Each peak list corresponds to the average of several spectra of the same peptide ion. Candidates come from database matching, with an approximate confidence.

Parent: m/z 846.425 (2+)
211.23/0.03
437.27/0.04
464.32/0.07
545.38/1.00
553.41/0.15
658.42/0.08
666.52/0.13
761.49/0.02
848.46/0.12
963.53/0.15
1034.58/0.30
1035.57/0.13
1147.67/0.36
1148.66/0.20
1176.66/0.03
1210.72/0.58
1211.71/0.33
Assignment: LC[Carbamidomethyl]AHPAVVDAIPDADK
ID confidence: 90%
Molecular formula: C73H118N20O24S | Explained intensity: 89% | Cleavages seen: 5 of 15 | Residues whose order the peaks leave open: L1-H4, P5-V8, P12-K16
Fragment annotation:
211.23/0.03 (n/a)
437.27/0.04 (n/a)
464.32/0.07 (b(4)-H2O)
545.38/1.00 (y(5))
553.41/0.15 (n/a)
658.42/0.08 (y(6))
666.52/0.13 (n/a)
761.49/0.02 (n/a)
848.46/0.12 (b(8))
963.53/0.15 (b(9))
1034.58/0.30 (b(10))
1035.57/0.13 (b(10) 13C)
1147.67/0.36 (b(11))
1148.66/0.20 (b(11) 13C)
1176.66/0.03 (n/a)
1210.72/0.58 (y(12))
1211.71/0.33 (y(12) 13C)

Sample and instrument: The sample is from Zea mays. Ion dissociation was performed by HCD. Fragment tolerance: 0.5 m/z.